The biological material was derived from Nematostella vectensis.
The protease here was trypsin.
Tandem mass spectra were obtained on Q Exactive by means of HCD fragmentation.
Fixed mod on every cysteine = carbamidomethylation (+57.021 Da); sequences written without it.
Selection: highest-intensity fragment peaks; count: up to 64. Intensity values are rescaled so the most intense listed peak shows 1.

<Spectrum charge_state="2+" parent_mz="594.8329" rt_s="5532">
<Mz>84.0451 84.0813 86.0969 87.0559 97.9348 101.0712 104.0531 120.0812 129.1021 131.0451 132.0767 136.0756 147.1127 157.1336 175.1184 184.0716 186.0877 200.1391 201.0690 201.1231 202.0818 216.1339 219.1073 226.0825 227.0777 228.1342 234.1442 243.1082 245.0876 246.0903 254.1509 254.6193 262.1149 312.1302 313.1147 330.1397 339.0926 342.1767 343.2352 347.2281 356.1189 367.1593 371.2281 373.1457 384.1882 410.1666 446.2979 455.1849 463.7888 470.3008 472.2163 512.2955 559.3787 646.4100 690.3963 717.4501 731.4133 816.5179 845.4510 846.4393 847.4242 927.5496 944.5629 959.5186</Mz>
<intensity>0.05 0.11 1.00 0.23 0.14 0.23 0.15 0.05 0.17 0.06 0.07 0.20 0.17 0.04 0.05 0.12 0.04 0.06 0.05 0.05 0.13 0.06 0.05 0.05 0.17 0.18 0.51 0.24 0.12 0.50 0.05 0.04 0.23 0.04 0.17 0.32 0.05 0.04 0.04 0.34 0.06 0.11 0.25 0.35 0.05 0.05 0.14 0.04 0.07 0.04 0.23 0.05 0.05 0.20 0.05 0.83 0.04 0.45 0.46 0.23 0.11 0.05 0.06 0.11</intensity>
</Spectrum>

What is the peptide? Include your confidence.
* [Carbamyl]-SNQVASLVISK, probable, 90%

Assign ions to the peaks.
  84.0451 imm. Q-NH3
  84.0813 imm. K-NH3
  86.0969 imm. L/I
  87.0559 imm. N
  101.0712 imm. Q
  129.1021 y1-H2O
  131.0451 b1
  147.1127 y1
  200.1391 internal-QV-CO
  201.1231 internal-SL
  216.1339 y2-H2O
  227.0777 b2-H2O
  228.1342 internal-QV
  234.1442 y2
  243.1082 internal-NQ
  245.0876 b2
  342.1767 internal-NQV
  347.2281 y3
  356.1189 b3-NH3
  371.2281 internal-VASL
  373.1457 b3
  446.2979 y4
  455.1849 b4-NH3
  463.7888 y9-H2O 2+
  472.2163 b4
  559.3787 y5
  646.4100 y6
  717.4501 y7
  816.5179 y8
  927.5496 y9-NH3

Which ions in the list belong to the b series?
b1, b2, b3 and b4.